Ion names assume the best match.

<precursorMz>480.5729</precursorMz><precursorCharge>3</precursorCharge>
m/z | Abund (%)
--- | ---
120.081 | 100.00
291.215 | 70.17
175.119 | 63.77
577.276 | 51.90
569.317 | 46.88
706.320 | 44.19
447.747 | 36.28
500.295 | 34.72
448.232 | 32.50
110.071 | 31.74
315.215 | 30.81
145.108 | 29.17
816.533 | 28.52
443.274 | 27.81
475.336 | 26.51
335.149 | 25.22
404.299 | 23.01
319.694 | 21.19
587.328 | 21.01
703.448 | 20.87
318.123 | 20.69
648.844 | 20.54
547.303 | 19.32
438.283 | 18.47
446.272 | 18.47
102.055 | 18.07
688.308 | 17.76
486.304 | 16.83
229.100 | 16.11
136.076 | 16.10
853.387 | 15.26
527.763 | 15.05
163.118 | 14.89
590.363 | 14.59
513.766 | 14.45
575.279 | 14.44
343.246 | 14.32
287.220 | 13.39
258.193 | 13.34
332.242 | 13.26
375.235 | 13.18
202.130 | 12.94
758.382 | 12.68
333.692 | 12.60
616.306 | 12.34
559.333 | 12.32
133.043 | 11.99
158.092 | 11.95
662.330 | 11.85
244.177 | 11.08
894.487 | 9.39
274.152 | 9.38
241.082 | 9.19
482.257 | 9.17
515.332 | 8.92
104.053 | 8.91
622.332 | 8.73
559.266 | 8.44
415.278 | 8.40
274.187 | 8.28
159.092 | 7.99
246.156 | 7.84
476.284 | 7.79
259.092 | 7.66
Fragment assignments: 175.12: y1; 335.15: y2; 448.23: y3; 577.28: y4; 706.32: y5; 853.39: y6; 202.13: b1; 315.22: b2; 443.27: b3; 500.30: b4; 587.33: b5; 158.09: y1-NH3; 318.12: y2-NH3; 559.27: y4-H2O; 688.31: y5-H2O; 569.32: b5-H2O; 287.22: a2; 415.28: a3; 559.33: a5; 241.08: int. EE-H2O; 259.09: int. EE; 102.06: imm. E; 120.08: imm. F; 133.04: imm. C(cam); 145.11: cleaved tag
Putative peptide: [iTRAQ4plex]-GLQGSFEELC[Carbamidomethyl]R 99%
PTMs: an iTRAQ 4-plex tag on the N-terminus and carbamidomethylation on C10 | Theoretical neutral mass: 1438.6996 Da | Precursor mass error: -1.9 ppm | Matched intensity: 51% | Bond coverage: 10 of 10 | Protein: Long-chain-fatty-acid--CoA ligase 1 (Acsl1, P41216) | Residues: 617-627 | Protein's organism: Mus musculus | Residues the ladder does not order: none

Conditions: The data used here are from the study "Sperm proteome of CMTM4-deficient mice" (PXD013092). Species sampled: Mus musculus. Experimental condition: material: sperm; itraq mix: Cmtm4 knockout and wild type. The peptides come from proteins digested with trypsin. Data were collected on Q Exactive.